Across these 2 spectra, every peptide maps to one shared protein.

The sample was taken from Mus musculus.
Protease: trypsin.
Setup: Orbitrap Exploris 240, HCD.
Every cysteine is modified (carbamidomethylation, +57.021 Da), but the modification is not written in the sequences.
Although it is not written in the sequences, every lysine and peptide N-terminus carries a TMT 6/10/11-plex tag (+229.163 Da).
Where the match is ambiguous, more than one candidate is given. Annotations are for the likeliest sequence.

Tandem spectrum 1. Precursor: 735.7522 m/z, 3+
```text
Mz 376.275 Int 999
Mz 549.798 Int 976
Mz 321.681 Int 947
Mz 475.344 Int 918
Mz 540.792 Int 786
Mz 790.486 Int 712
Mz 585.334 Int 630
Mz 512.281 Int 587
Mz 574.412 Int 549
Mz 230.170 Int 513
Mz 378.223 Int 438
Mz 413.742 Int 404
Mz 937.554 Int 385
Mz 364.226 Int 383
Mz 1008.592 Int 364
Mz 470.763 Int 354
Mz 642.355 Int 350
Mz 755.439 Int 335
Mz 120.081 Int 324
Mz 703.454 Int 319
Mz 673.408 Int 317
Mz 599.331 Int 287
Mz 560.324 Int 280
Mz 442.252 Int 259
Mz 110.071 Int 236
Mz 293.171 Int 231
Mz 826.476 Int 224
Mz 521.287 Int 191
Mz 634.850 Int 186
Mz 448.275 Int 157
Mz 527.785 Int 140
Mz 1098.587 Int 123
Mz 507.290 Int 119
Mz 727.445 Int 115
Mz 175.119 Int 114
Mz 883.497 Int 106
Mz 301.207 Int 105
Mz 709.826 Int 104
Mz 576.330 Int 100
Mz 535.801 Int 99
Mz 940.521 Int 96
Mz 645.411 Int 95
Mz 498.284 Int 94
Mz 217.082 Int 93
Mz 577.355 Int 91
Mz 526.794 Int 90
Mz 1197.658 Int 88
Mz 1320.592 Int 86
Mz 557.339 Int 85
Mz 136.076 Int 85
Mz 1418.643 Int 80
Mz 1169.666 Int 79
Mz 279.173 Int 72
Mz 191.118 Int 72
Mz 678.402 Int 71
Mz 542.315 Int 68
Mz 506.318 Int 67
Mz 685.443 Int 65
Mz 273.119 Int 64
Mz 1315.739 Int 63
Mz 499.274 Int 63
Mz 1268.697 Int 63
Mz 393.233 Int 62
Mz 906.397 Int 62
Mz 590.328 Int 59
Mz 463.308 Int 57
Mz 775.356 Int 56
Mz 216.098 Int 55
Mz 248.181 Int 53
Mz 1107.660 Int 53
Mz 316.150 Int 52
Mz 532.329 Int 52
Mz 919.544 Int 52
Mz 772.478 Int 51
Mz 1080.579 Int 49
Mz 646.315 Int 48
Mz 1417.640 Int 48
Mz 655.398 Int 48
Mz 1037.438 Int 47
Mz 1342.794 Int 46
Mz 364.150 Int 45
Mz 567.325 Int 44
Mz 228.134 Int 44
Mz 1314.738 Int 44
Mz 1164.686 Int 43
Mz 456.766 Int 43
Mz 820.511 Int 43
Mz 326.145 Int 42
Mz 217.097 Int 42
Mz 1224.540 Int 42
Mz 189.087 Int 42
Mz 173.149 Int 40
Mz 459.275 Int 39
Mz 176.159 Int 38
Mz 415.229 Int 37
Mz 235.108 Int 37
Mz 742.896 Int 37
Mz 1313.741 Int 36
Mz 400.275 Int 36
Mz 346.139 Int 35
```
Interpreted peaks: 110.07 immonium H; 120.08 immonium F; 189.09 internal SE-CO; 216.10 internal GGT; 217.08 internal SE; 217.10 internal FS-H2O; 228.13 internal GVA; 230.17 cleaved tag; 235.11 internal FS; 273.12 internal GGTG; 293.17 b3++; 301.21 b1+; 316.15 internal SEV; 321.68 b4++; 346.14 internal FSE-H2O; 364.15 internal FSE; 376.28 y1+; 378.22 b5++; 413.74 b6++; 442.25 b7++; 448.28 b2+; 470.76 b8++; 475.34 y2+; 512.28 b9-H2O++; 521.29 b9++; 540.79 b10-H2O++; 549.80 b10++; 557.34 a3+; 567.33 b3-H2O+; 574.41 y3+; 585.33 b3+; 590.33 b11-H2O++; 599.33 b11++; 634.85 b12++; 642.36 b4+; 685.44 y4-H2O+; 703.45 y4+; 727.45 a5+; 742.90 b14-H2O++; 755.44 b5+; 772.48 y5-H2O+; 790.49 y5+; 826.48 b6+; 883.50 b7+; 919.54 y6-H2O+; 937.55 y6+; 940.52 b8+; 1008.59 y7+; 1080.58 b10-H2O+; 1098.59 b10+; 1107.66 y8+; 1164.69 y9+; 1169.67 a11+; 1197.66 b11+; 1268.70 b12+
Assignment: AFHGLAGGTGVAFSEVVK [99%]

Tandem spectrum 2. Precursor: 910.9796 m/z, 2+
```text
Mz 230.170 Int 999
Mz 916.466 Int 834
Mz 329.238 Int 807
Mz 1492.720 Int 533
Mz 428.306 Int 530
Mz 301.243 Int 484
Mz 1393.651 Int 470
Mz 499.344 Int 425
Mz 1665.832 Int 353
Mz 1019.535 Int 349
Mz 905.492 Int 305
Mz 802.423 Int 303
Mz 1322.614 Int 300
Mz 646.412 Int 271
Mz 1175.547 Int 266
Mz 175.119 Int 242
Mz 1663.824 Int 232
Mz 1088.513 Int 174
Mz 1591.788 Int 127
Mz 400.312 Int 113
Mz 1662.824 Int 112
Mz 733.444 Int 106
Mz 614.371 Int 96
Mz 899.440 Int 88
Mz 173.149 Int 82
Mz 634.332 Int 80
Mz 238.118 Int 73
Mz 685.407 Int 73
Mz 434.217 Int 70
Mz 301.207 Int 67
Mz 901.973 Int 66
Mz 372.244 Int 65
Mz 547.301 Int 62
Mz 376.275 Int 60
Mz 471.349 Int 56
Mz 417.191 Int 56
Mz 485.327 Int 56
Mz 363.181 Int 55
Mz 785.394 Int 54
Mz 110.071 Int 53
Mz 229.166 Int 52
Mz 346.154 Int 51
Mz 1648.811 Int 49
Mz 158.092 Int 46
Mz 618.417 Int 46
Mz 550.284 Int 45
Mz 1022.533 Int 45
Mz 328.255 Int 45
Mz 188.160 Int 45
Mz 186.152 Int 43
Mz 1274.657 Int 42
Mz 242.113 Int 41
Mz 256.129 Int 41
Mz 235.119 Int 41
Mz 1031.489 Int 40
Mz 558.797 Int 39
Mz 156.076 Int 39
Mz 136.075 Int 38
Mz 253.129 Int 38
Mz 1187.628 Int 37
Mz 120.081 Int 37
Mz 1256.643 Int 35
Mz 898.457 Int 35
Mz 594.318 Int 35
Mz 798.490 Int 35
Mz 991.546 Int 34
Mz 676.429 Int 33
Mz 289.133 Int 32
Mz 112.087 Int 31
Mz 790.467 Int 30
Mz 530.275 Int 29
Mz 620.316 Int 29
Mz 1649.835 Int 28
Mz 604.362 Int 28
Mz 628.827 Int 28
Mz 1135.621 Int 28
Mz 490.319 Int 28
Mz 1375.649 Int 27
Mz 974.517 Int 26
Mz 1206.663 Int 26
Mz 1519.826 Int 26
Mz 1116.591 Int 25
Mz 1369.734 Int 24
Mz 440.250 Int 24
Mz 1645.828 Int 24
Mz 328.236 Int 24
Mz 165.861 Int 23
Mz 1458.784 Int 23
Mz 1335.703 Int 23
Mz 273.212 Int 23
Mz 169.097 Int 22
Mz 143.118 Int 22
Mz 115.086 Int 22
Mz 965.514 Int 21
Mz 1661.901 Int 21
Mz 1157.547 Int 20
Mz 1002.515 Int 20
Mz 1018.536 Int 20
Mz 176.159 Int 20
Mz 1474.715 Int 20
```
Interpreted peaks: 112.09 immonium R-NH3; 120.08 immonium F; 158.09 y1-NH3+; 169.10 internal PA; 175.12 y1+; 230.17 cleaved tag; 238.12 internal PAS-H2O; 256.13 internal PAS; 289.13 y2-NH3+; 301.24 a1+; 329.24 b1+; 346.15 y3-NH3+; 363.18 y3+; 400.31 a2+; 417.19 y4-NH3+; 428.31 b2+; 434.22 y4+; 440.25 internal PASLA; 471.35 a3+; 499.34 b3+; 530.28 y5-NH3+; 547.30 y5+; 618.42 a4+; 634.33 y6+; 646.41 b4+; 733.44 b5+; 785.39 y8-NH3+; 790.47 b6+; 802.42 y8+; 898.46 y9-H2O+; 899.44 y9-NH3+; 901.97 prec-H2O++; 905.49 b7+; 916.47 y9+; 991.55 a8+; 1002.52 b8-NH3+; 1019.54 b8+; 1031.49 y10+; 1088.51 y11+; 1116.59 b9+; 1175.55 y12+; 1187.63 b10+; 1256.64 b11-H2O+; 1274.66 b11+; 1322.61 y13+; 1369.73 b12-H2O+; 1375.65 y14-H2O+; 1393.65 y14+; 1458.78 b13+; 1474.72 y15-H2O+; 1492.72 y15+
Assignment: VVAFSGDNPASLAGMR [99%]
Probable co-eluting peptide: AALEALGSCLNNK/2 at m/z 910.01, with 372.24 b2+; 376.28 y1+; 485.33 b3+; 490.32 y2+; 604.36 y3+; 614.37 b4+; 685.41 b5+; 798.49 b6+

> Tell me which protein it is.
Xylulose kinase (Xylb, Q3TNA1).

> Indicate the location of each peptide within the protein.
VVAFSGDNPASLAGMR (289-304), AFHGLAGGTGVAFSEVVK (492-509).

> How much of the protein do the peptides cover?
The peptides cover 34 of the 551 residues, i.e. 6%.